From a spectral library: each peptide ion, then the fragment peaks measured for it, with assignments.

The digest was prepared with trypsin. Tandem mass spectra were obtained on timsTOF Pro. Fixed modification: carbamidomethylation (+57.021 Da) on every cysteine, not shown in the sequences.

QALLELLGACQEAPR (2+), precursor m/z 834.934
272.1691 (13) <y2+>
314.1795 (15)
356.2182 (10)
371.1847 (10)
392.1413 (78)
393.1516 (18)
468.2431 (12)
477.2274 (10)
499.2269 (10)
501.7428 (11)
505.2321 (10)
506.2335 (18)
538.2724 (14) <b5-NH3+>
540.3300 (10)
557.3164 (12)
557.8251 (10)
558.2415 (10)
601.3041 (10)
618.3033 (17)
623.3624 (14)
643.8418 (9)
647.3640 (10)
659.7446 (10)
668.3958 (24) <b6+>
670.4033 (17)
678.3674 (18)
680.8394 (9)
715.8217 (16)
748.3535 (10)
760.3279 (19) <y6+>
760.8847 (13)
762.3885 (36) <y14-NH3++>
781.4703 (18) <b7+>
819.3865 (12)
825.9275 (29) <precursor-H2O++>
827.8450 (18)
831.3672 (34) <y7+>
836.8431 (20)
837.4304 (13)
837.8300 (11)
838.4949 (12) <b8+>
848.4110 (10)
849.4244 (35)
888.3839 (100) <y8+>
888.5238 (18)
890.3890 (12)
893.4280 (11)
919.4501 (16)
920.4348 (10)
920.4628 (26)
936.4598 (12)
1001.4700 (50) <y9+>
1048.5000 (18)
1049.4969 (27)
1050.4967 (37)
1114.5575 (10) <y10+>
1115.5597 (12) <y10+ isotope>
1136.5287 (10)
1161.5884 (10)
1163.5863 (32)
1165.5996 (12)
1167.6826 (13)
1243.5930 (13) <y11+>
1323.5707 (10)
Certainty: 0.99